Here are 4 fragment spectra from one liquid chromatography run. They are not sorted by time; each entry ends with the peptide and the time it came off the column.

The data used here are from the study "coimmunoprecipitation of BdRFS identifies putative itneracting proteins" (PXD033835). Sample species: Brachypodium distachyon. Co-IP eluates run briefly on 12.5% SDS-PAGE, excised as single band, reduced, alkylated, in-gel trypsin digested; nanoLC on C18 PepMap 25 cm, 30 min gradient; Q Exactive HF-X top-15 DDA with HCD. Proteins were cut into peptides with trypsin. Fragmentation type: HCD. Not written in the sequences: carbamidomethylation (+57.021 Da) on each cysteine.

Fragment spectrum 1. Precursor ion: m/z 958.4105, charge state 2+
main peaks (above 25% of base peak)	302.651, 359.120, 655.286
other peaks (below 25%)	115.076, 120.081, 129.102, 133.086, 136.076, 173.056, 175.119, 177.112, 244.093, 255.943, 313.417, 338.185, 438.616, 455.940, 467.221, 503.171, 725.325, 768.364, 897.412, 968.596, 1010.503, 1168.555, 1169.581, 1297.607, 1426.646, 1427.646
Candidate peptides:
* DGADMEEGTLEIGMEYR: 0.99
Fragment annotation: 136.076 immonium Y, 173.056 b2, 175.119 y1, 244.093 b3, 338.185 y2, 359.120 b4, 467.221 y3, 655.286 y5, 768.364 y6, 897.412 y7, 1010.503 y8, 1168.555 y10, 1297.607 y11, 1426.646 y12, 1427.646 y12 13C
Retention time: 29.3 min

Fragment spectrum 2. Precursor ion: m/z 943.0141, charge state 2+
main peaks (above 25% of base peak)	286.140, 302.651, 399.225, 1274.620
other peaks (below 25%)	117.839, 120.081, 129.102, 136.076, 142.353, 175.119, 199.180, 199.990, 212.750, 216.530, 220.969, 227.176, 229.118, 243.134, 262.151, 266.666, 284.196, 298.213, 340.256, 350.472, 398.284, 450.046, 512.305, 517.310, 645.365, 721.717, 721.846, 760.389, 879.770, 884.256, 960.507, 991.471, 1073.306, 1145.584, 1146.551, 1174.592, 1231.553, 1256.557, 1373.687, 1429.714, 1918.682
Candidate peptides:
* DLGLLVENATVDQLGTAR: 0.99
Fragment annotation: 175.119 y1, 229.118 b2, 284.196 int. LGL, 286.140 b3, 399.225 b4, 512.305 b5, 517.310 y5, 645.365 y6, 760.389 y7, 960.507 y9, 1145.584 y11, 1274.620 y12, 1373.687 y13
Retention time: 28.3 min

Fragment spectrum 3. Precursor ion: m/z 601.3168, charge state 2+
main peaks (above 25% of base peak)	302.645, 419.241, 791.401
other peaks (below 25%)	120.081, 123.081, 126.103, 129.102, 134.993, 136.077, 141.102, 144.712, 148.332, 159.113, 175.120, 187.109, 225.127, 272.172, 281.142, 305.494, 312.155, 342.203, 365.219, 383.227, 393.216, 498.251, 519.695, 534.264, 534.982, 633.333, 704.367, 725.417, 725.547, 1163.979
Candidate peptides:
* [Gln->pyro-Glu]-QLSVSAVDFPR: 0.99
Fragment annotation: 120.081 immonium F, 159.113 int. SV-CO, 175.120 y1, 187.109 int. SV, 225.127 b2, 272.172 y2, 312.155 b3, 393.216 b4-H2O, 419.241 y3, 498.251 b5, 534.264 y4, 633.333 y5, 704.367 y6, 791.401 y7
Retention time: 27.4 min

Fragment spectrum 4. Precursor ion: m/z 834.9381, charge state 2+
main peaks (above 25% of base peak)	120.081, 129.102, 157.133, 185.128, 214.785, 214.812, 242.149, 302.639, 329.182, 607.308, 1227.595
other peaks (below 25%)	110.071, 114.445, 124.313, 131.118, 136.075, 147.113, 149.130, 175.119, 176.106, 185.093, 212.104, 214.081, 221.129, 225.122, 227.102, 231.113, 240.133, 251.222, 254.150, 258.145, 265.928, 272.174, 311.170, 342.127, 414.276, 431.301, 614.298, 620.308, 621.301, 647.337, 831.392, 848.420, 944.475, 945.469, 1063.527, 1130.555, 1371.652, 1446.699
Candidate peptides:
* IAIGSPGELSHPDTFK: 0.99
Fragment annotation: 110.071 immonium H, 120.081 immonium F, 129.102 y1-H2O, 147.113 y1, 157.133 a2, 185.128 b2, 240.133 int. IGS-H2O, 242.149 int. AIG, 258.145 int. IGS, 329.182 int. AIGS, 607.308 y5, 614.298 y11++, 621.301 int. PGELSH, 831.392 y7, 944.475 y8, 1130.555 y10, 1227.595 y11, 1371.652 y13
Retention time: 18.1 min